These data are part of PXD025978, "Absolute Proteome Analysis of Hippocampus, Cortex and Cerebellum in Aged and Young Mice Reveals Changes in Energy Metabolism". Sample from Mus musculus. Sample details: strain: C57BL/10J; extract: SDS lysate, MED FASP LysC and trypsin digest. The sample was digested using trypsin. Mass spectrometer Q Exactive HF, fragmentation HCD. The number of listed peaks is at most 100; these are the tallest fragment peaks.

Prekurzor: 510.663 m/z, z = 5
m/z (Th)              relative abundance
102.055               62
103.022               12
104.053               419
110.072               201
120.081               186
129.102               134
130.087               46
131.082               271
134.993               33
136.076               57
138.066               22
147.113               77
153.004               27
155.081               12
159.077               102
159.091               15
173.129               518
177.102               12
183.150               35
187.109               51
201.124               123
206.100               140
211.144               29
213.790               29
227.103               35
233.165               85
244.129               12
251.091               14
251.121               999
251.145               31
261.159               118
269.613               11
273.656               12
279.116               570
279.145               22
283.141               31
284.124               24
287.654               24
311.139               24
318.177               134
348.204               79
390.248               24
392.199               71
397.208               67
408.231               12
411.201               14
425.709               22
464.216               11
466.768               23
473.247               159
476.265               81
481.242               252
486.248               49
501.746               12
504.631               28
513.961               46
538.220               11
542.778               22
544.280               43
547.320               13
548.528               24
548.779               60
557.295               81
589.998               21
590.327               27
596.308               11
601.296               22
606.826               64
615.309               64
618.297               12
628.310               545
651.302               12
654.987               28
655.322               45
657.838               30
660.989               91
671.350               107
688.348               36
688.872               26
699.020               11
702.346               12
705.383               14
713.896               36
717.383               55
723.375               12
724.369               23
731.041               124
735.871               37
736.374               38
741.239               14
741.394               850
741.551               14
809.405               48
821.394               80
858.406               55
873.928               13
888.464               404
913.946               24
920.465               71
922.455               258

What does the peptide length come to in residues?
It has 22 residues.

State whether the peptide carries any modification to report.
Modifications to report: none.

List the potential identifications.
SLSAPLHPEFEEVYRFGAESRK, probability 99%

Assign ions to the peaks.
  102.055 imm E
  110.072 imm H
  120.081 imm F
  129.102 y1-H2O
  130.087 y1-NH3
  136.076 imm Y
  147.113 y1
  173.129 a2
  201.124 b2
  251.145 y4-H2O++
  348.204 internal-PLH
  390.248 y3
  548.779 y9-NH3++
  557.295 y9++
  590.327 y5
  606.826 y10++
  615.309 y15+++
  660.989 y16+++
  671.350 y11++
  731.041 y18+++
  735.871 y12++
  736.374 y12++ isotope
  809.405 y13++
  873.928 y14++
  913.946 y15-NH3++
  922.455 y15++
Looks chimeric with: MFIFYGNK/2 at m/z 510.26, with b2 279.116, y3 318.177, b3 392.199, y4 481.242, y5 628.310, y6 741.394, y7 888.464